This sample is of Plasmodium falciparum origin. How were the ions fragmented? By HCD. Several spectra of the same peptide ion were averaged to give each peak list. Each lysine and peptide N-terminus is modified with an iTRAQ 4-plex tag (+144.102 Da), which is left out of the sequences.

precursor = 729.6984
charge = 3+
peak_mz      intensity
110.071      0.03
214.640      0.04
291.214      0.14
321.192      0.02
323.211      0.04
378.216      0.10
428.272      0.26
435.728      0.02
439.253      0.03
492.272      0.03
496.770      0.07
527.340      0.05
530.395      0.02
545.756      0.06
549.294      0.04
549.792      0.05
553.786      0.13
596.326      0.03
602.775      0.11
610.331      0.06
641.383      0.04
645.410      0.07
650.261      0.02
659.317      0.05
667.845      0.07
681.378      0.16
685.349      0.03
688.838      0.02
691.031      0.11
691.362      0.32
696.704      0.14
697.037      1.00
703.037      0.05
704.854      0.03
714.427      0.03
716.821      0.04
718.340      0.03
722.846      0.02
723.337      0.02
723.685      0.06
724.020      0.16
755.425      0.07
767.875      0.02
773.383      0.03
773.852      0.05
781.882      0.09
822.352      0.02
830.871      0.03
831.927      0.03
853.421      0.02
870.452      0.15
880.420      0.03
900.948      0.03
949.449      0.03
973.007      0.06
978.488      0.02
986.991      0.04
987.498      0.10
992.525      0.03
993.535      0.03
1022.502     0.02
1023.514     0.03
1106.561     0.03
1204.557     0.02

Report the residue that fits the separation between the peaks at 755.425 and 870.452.
The gap amounts to 115.027; the matching residue is aspartate (D) at residue mass 115.027.

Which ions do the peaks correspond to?
y(1)+ = 291.214, y(2)+ = 428.272, y(2)++ = 214.640, y(3)+ = 527.340, y(4)+ = 641.383, y(4)++ = 321.192, y(5)+ = 755.425, y(5)++ = 378.216, y(6)+ = 870.452, y(6)++ = 435.728, y(7)++ = 492.272, y(8)++ = 549.294, b(3)+ = 645.410, b(3)++ = 323.211, b(6)++ = 545.756, b(7)++ = 602.775, b(8)++ = 659.317, b(10)++ = 773.852, b(11)++ = 830.871, y(6)-NH3+ = 853.421, y(11)-H3PO4++ = 722.846, b(5)-H3PO4++ = 439.253, b(6)-H3PO4+ = 992.525, b(6)-H3PO4++ = 496.770, b(7)-H3PO4+ = 1106.561, b(7)-H3PO4++ = 553.786, b(8)-H3PO4++ = 610.331, b(9)-H3PO4++ = 667.845, b(11)-H3PO4++ = 781.882, parent-H3PO4+++ = 697.037, parent-H2O+++ = 723.685, parent-NH3+++ = 724.020, imm. H = 110.071, y(8)++ isotope = 549.792, y(11)-H3PO4++ isotope = 723.337, b(6)-H3PO4+ isotope = 993.535

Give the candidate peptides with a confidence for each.
KIDS[Phospho]YDNIDNNVHK (99%)

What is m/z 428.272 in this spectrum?
Ion: y(2)+. m/z: 428.272. Corresponds to the last 2 residues (HK), charge 1+.

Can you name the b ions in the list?
b3, b6, b7, b8, b10 and b11.

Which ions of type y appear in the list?
y1, y2, y3, y4, y5, y6, y7 and y8.